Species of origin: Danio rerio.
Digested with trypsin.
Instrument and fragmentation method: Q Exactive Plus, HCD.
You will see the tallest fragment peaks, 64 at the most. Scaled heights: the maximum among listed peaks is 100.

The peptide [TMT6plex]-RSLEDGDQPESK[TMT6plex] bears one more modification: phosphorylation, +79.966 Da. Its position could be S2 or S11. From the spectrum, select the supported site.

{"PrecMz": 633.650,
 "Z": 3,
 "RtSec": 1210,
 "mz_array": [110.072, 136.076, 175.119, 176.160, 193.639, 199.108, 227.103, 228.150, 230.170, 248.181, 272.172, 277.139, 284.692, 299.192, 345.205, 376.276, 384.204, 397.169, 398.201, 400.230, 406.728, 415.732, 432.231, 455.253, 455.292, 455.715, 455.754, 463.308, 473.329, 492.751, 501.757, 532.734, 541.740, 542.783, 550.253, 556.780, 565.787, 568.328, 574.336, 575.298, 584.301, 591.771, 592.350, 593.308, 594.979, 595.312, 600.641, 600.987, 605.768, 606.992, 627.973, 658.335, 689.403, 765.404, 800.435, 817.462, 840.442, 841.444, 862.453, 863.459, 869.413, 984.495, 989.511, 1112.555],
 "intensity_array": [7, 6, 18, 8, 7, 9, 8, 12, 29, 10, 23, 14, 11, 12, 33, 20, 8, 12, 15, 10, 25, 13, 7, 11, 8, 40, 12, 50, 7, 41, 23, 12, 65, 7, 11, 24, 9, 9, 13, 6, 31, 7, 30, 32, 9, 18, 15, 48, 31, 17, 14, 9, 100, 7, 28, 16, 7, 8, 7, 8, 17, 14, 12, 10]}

The modification is on S2: [TMT6plex]-RS[Phospho]LEDGDQPESK[TMT6plex]. The signal assigned to y2 at 463.308, b7++ at 541.740 and y4 at 689.403 is compatible with S2 and not with S11.

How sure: almost certain
Labelled peaks:
y4 689.403
b7++ 541.740
y2 463.308
parent-H3PO4+++ 600.987
b7-H3PO4++ 492.751
b5++ 455.715
y4++ 345.205
b8++ 605.768
y3 592.350
intact tag 230.170
y5-NH3 800.435
b5-H3PO4++ 406.728
b8-H3PO4++ 556.780
y1 376.276
y5 817.462
b4++ 398.201
b2++ 277.139
parent-NH3+++ 627.973
b7-H3PO4 984.495
y3-H2O 574.336
b2-H3PO4++ 228.150
y7 989.511
b7-H2O++ 532.734
b3-H3PO4++ 284.692
b8-H3PO4 1112.555
y5-H2O++ 400.230
internal-PE-CO 199.108
internal-PE 227.103
b2-H3PO4 455.292
b1++ 193.639